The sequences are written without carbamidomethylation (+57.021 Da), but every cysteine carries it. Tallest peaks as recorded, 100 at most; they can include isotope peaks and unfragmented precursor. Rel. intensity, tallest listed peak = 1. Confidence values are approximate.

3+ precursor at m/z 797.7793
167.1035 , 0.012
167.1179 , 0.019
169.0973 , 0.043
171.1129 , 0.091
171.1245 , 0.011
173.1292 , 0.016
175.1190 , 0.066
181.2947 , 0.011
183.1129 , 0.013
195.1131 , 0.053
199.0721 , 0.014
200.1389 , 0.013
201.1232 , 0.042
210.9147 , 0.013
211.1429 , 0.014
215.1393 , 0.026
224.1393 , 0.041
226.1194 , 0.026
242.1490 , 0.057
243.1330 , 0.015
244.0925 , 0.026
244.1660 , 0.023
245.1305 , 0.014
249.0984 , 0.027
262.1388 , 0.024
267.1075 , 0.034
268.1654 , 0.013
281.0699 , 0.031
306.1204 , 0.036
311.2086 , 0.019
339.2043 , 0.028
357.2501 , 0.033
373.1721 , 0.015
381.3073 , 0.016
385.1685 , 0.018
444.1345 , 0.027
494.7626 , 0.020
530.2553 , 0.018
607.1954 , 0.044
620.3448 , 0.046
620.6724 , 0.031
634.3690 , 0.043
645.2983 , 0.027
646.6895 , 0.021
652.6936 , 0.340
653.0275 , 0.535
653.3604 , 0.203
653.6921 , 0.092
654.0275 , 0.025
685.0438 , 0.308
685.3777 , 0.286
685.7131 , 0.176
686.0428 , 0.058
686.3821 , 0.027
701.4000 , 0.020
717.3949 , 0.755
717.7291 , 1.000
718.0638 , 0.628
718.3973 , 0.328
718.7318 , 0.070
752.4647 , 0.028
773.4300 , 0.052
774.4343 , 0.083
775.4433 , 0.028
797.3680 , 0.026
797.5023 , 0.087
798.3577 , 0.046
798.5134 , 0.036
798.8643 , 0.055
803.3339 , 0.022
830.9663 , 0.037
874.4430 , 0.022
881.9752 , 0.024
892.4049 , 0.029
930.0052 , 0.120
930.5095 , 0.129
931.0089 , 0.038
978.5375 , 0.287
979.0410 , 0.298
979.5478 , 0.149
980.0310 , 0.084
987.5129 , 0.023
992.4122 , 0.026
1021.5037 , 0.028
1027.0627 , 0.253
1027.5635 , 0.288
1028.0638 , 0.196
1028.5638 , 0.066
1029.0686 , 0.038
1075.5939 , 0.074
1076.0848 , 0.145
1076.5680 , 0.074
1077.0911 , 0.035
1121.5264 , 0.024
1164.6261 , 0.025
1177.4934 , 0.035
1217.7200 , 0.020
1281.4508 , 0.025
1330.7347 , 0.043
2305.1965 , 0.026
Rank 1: GLAPPPPTSATPSLLSNRPPPPAR
Probability: 90%
Modified residues: none | Calculated monoisotopic mass: 2390.3070 Da | Precursor error: +3.8 ppm | Cleavages seen: 10 of 23 | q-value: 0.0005 | Protein: WAS/WASL-interacting protein family member 2 (Wipf2, Q6PEV3) | Protein's organism: Mus musculus | Residues whose order the peaks leave open: G1-L2, P7-T8, S9-T11, P12-S13, L14-R18, P19-A23
Peak assignments: y1 at 175.12, y6 at 634.37, y11 at 1217.72, y13 2+ at 701.40, y16 2+ at 830.97, y18 2+ at 930.01, y19 2+ at 978.54, y20 2+ at 1027.06, y21 2+ at 1075.59, y21 3+ at 717.39, b2 at 171.11, b3 at 242.15, b4 at 339.20, y7-NH3 at 773.43, b3-H2O at 224.14, a4 at 311.21, y21 3+ M+1 at 717.73, y21 3+ M+2 at 718.06, y21 3+ M+3 at 718.40, y18 2+ M+1 at 930.51, y18 2+ M+2 at 931.01, y19 2+ M+1 at 979.04, y19 2+ M+2 at 979.55, y20 2+ M+1 at 1027.56, y20 2+ M+2 at 1028.06, y20 2+ M+3 at 1028.56

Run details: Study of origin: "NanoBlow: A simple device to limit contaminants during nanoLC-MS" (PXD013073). Taxon: Mus musculus. Experimental condition: material: brain tryptic digest; dose: 100 ng peptide injected. The proteins underwent trypsin digestion. Precursors were fragmented using HCD; instrument: Q Exactive.